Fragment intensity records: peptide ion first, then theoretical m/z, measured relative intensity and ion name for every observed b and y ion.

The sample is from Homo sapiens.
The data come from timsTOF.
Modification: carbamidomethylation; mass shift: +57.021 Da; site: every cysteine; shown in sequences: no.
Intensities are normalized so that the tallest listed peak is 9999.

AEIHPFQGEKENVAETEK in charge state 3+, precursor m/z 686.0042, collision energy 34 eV
377.203 : 7343 y3
451.230 : 5131 b4
506.246 : 2301 y4
524.269 : 8940 y9++
577.283 : 5307 y5
676.351 : 3274 y6
681.331 : 5131 y12++
690.831 : 7255 b12++
695.351 : 7524 b6
740.365 : 7524 b13++
775.884 : 8940 b14++
790.394 : 5131 y7
803.391 : 9999 y14++
823.410 : 4248 b7
871.921 : 6723 y15++
880.431 : 3274 b8
919.437 : 3452 y8
955.450 : 4248 b17++
1009.474 : 5219 b9

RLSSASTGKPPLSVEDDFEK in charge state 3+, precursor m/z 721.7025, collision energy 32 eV
276.155 : 6406 y2
423.224 : 4636 y3
493.275 : 5834 b10++
589.782 : 4531 y10++
598.343 : 3437 b12++
602.326 : 5312 b6
638.309 : 9999 y11++
702.356 : 6928 y12++
703.373 : 4113 b7
760.395 : 4270 b8
870.942 : 6249 b17++
888.490 : 3073 b9
944.476 : 2707 b18++
968.421 : 2084 y8
1008.997 : 1979 b19++
1178.558 : 2240 y10
1275.610 : 3281 y11

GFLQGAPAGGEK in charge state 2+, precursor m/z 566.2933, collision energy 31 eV
318.181 : 4443 b3
390.198 : 7870 y4
558.288 : 8705 y6
629.325 : 6479 y7
686.347 : 9999 y8
814.405 : 7221 y9
927.489 : 4814 y10

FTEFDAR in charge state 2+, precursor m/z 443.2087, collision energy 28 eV
246.156 : 7480 y2
361.183 : 4567 y3
508.251 : 9765 y4
637.294 : 5746 y5
738.342 : 9999 y6